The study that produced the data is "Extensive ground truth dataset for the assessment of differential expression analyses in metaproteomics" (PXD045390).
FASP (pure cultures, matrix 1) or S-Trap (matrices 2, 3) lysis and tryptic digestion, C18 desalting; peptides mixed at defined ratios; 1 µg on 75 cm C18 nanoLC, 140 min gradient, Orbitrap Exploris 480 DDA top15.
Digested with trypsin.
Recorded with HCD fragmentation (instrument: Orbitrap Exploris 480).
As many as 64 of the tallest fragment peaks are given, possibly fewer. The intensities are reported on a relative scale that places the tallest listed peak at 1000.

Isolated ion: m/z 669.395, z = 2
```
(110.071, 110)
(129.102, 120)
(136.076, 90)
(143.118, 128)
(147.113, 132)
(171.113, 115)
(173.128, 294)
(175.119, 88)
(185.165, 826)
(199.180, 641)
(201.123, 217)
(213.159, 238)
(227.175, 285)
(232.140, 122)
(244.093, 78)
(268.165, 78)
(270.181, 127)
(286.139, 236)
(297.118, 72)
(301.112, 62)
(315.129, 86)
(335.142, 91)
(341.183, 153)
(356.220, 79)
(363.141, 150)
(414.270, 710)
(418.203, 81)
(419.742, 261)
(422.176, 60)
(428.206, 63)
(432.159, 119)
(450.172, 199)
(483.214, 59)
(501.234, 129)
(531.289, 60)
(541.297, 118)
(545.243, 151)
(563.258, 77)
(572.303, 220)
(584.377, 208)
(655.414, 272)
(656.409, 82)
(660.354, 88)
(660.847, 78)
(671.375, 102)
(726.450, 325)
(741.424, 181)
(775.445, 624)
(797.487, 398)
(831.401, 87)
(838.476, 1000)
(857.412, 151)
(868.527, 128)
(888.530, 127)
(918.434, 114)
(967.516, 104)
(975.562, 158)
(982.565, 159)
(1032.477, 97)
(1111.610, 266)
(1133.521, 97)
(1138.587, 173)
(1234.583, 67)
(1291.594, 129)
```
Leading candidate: LIENAAAAGIPAVK
Estimated confidence: almost certain
Next best: n/a
Modifications: none
Elemental formula: C60H104N16O18
Theoretical neutral mass: 1336.7715 Da
Share of listed intensity explained: 34%
Fragment assignments: 414.270 is y4, 199.180 is a2, 797.487 is y9, 726.450 is y8, 227.175 is b2, 655.414 is y7, 1111.610 is y12, 584.377 is y6, 982.565 is y11, 147.113 is y1, 868.527 is y10, 129.102 is y1-H2O, 541.297 is b5, 315.129 is internal ENA, 356.220 is b3, 268.165 is internal GIP, 297.118 is internal ENA-H2O